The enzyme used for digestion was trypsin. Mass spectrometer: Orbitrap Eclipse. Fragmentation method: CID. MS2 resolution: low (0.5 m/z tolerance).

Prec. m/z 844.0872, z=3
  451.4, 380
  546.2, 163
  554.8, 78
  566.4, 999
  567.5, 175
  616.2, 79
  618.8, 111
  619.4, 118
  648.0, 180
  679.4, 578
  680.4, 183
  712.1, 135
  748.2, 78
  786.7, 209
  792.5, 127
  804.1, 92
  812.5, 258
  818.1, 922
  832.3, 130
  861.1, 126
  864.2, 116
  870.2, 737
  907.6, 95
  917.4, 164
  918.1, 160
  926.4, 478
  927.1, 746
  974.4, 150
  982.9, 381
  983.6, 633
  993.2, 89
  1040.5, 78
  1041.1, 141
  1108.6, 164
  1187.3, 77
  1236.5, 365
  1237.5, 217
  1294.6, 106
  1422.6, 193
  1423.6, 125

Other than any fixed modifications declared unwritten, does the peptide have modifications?
Yes (acetylation on the N-terminus, a TMTpro tag on K7 and a TMTpro tag on K17).

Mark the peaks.
451.4 y1 | 546.2 b4 | 554.8 y8²⁺ | 566.4 y2 | 567.5 y2 M+1 | 618.8 b7²⁺ | 619.4 y9²⁺ or y12³⁺ | 648.0 y10²⁺ | 679.4 y3 | 680.4 y3 M+1 | 712.1 b9²⁺ | 748.2 y15³⁺ | 786.7 y16³⁺ | 792.5 y4 | 804.1 b6 or b12-NH3²⁺ | 812.5 b12²⁺ | 864.2 y11²⁺ | 870.2 b13²⁺ | 907.6 y5 | 917.4 b14-H2O²⁺ | 926.4 b14²⁺ | 974.4 b15-NH3²⁺ or b15-H2O²⁺ | 982.9 b15²⁺ | 993.2 y13²⁺ | 1040.5 b16²⁺ | 1108.6 y8 | 1236.5 b7 | 1237.5 b7 M+1 | 1294.6 y10 | 1422.6 b9 | 1423.6 b9 M+1

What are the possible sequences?
[Acetyl]-MDQEEEK[TMTpro]GEGGSDLLDK[TMTpro] [0.99]

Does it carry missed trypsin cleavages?
1, located after K7.